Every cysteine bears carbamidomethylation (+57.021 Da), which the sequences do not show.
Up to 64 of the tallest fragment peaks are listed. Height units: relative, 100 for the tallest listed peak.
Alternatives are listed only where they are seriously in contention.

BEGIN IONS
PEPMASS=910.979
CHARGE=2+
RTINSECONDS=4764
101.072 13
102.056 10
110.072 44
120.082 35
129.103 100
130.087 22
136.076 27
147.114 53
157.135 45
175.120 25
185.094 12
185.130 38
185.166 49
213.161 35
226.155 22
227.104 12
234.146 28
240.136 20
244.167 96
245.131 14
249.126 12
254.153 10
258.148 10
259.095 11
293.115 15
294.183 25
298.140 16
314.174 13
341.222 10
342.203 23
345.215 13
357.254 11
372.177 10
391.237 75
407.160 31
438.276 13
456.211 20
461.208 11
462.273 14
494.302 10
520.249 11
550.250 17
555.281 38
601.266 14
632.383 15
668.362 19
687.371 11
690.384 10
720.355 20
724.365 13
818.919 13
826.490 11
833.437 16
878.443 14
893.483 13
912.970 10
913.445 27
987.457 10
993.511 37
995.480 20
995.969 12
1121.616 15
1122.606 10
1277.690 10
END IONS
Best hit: AIEETGVKPFEFQTPK (prob. 99%)
PTMs: none
Theoretical neutral mass: 1819.9356 Da
Matched intensity: 41%
Bonds covered: 8 of 15
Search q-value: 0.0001
Organism: Candida albicans
Precursor neutral mass: 1819.943 Da
Interpreted peaks:
y1: 147.114
y2: 244.167
y3: 345.215
y8: 993.511
y9: 1121.616
y11: 1277.690
y14(2+): 818.919
b2: 185.130
b3: 314.174
y1-H2O: 129.103
y1-NH3: 130.087
y2-H2O: 226.155
y7-H2O: 878.443
a2: 157.135
TGV-H2O internal: 240.136
TGV internal: 258.148
IEE internal: 372.177
immonium Q: 101.072
immonium E: 102.056
immonium F: 120.082

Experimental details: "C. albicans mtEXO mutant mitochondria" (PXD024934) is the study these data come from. The specimen is from Candida albicans. Peptides were produced with trypsin as the protease. Tandem mass spectra were obtained on LTQ Orbitrap Elite by means of HCD fragmentation.